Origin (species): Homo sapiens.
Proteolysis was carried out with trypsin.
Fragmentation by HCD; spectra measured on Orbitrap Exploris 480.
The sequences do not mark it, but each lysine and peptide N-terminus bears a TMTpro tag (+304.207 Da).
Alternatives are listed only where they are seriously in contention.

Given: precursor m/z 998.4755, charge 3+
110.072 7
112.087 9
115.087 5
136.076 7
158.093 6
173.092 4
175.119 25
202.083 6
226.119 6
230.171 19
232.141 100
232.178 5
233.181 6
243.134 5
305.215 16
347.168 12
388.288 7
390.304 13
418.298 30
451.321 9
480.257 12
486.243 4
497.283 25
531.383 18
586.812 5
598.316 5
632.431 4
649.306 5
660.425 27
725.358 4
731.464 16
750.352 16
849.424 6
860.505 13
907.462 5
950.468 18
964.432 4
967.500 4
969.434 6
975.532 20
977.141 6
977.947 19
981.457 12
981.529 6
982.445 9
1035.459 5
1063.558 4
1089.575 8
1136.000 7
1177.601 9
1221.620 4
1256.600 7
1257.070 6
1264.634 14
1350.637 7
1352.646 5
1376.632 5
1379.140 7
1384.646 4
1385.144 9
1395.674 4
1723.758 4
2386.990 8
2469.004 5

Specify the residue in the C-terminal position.
The residue is arginine (R).

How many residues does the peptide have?
23 amino acid residues.

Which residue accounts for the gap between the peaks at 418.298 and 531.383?
Peak-to-peak difference 113.085; matches leucine or isoleucine (L/I), residue mass 113.084.

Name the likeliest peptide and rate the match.
LIEAEDNM[+15.9949]NCQMSNITVTYRDGR
Estimated confidence: 0.85
Runners-up: LIEAEDNMNCQM[+15.9949]SNITVTYRDGR (confidence 0.10)
Positional isomers that this scan does not fully resolve.

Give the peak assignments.
- 232.141: y2
- 418.298: b1
- 660.425: b3
- 175.119: y1
- 975.532: b6
- 531.383: b2
- 950.468: y8-NH3
- 731.464: b4
- 305.215: tag ion
- 750.352: y6-NH3
- 1264.634: y11-NH3
- 390.304: a1
- 860.505: b5
- 347.168: y3
- 112.087: imm R-NH3
- 1177.601: y10-NH3
- 1089.575: b7
- 136.076: imm Y
- 202.083: int(SN)
- 849.424: y7-NH3
- 977.141: p-CH4SO 3+
- 158.093: y1-NH3
- 243.134: y4-H2O 2+
- 649.306: y5-NH3
- 632.431: a3
- 967.500: y8
- 486.243: y4-NH3
- 1063.558: y9-NH3
- 1395.674: y12-NH3

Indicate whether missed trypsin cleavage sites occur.
Missed cleavages: 1; C-terminal to R20.